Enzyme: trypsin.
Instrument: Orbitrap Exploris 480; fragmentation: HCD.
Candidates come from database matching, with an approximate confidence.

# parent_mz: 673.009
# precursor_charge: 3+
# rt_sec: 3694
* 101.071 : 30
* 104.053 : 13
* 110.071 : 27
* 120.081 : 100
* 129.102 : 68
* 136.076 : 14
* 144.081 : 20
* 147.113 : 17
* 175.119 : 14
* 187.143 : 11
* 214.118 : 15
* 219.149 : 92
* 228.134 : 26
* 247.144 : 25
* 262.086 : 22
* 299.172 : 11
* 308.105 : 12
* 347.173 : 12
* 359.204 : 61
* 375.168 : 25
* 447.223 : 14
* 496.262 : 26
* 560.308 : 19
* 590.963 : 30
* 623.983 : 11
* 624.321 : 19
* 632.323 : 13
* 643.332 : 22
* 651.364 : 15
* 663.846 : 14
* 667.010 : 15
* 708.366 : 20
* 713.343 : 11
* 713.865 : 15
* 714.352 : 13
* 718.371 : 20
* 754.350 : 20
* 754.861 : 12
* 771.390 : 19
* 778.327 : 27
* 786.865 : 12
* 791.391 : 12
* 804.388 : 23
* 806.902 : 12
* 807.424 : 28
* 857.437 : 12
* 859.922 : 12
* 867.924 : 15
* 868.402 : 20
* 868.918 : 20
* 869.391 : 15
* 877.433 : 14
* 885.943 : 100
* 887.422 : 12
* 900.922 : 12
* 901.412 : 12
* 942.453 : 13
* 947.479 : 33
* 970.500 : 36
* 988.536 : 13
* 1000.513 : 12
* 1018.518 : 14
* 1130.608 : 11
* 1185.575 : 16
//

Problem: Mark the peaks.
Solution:
y1 175.119
y3 359.204
y4 496.262
y5 643.332
y6 771.390
y10 1185.575
y14^2+ 806.902
y15^2+ 857.437
y16^2+ 885.943
y16^3+ 590.963
y17^3+ 623.983
b2 247.144
b9 947.479
b10 1018.518
y7-H2O 868.402
y7-NH3 869.391
y16-NH3^2+ 877.433
b10-H2O 1000.513
a2 219.149
prec-H2O^3+ 667.010
imm(Q) 101.071
imm(H) 110.071
imm(F) 120.081
y17^3+ isotope 624.321

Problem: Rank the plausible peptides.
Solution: FVGTGEKLDAIDQFHPSR, secure